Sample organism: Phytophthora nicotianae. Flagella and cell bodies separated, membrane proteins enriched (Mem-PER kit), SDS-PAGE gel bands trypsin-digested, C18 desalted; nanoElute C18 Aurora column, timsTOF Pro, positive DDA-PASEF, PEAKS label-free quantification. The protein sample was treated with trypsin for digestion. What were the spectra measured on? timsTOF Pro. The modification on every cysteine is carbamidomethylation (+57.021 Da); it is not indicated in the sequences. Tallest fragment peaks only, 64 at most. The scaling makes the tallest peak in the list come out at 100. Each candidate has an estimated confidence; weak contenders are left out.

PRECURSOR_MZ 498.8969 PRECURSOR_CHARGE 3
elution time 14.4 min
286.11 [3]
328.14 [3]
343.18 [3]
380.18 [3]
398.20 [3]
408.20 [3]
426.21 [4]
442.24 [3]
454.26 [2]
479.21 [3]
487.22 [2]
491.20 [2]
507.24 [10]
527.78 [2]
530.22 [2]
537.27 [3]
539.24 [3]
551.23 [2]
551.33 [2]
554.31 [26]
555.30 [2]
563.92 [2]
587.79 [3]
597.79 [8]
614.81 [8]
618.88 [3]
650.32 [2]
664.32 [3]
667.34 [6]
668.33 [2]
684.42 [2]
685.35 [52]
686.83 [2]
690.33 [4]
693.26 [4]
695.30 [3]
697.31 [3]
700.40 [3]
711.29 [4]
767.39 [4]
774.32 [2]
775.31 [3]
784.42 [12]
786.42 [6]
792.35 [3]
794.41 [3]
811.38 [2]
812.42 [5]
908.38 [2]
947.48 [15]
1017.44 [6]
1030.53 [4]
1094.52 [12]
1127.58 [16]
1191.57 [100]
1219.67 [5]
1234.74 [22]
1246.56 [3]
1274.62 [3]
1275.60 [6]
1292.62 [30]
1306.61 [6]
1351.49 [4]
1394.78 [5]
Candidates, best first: {"DSTPM[Oxidation]YVMGVNHK": "almost certain"}
Elemental formula: C63H99N17O21S2; Calculated mass: 1493.6643 Da; Bonds covered: 8 of 12; Measured neutral mass: 1493.669 Da
Matched peaks: 1191.57 [y10] | 685.35 [y6] | 1292.62 [y11] | 554.31 [y5] | 1127.58 [y10-CH4SO] | 947.48 [y8] | 1094.52 [y9] | 784.42 [y7] | 1275.60 [y11-NH3] | 693.26 [b6-H2O] | 690.33 [y12++] | 767.39 [y7-NH3] | 1274.62 [y11-H2O] | 343.18 [y6++] | 408.20 [int. GVNH] | 286.11 [b3-H2O] | 668.33 [y6-NH3]